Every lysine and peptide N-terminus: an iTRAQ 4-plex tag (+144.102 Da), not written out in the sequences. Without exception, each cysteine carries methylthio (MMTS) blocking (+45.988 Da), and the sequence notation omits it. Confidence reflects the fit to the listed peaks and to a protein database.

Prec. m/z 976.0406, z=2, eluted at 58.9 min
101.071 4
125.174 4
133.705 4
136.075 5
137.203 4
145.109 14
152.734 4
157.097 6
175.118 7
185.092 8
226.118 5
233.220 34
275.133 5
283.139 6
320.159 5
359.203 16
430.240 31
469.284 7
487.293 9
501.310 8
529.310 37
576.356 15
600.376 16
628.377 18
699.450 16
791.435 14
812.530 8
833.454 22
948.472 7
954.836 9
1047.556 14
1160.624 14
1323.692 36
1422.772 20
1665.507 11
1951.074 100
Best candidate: VDAVVYLVDAADKER
Certainty: high
PTMs: only the fixed ones
Elemental formula: C81[13C]6H143N21[15N]2O27
Monoisotopic mass: 1950.0666 Da
Precursor mass error: +0.0 ppm
Share of listed intensity explained: 70%
Observed mass: 1950.067 Da
Residues whose order the peaks leave open: V1-D2, A10-D12, K13-E14
Interpreted peaks:
101.071 4 ?
125.174 4 ?
133.705 4 ?
136.075 5 imm(Y)
137.203 4 ?
145.109 14 intact tag
152.734 4 ?
157.097 6 ?
175.118 7 y1
185.092 8 ?
226.118 5 ?
233.220 34 ?
275.133 5 ?
283.139 6 ?
320.159 5 ?
359.203 16 b2
430.240 31 b3
469.284 7 ?
487.293 9 ?
501.310 8 a4
529.310 37 b4
576.356 15 y3
600.376 16 ?
628.377 18 b5
699.450 16 ?
791.435 14 b6
812.530 8 ?
833.454 22 y6
948.472 7 y7
954.836 9 ?
1047.556 14 y8
1160.624 14 y9
1323.692 36 y10
1422.772 20 y11
1665.507 11 ?
1951.074 100 p

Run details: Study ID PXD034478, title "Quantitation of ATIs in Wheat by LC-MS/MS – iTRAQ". The study covers Triticum aestivum and Triticum turgidum subsp. durum. Sample details: material: wholemeal flour (grain); extract: total extractable protein (50% 1-propanol, Tris-HCl, DTT), tryptic peptides; itraq mix: control cultivar (114, 116) and ATI-silenced line (115, 117). Protease used: trypsin. Acquired on Q Exactive HF.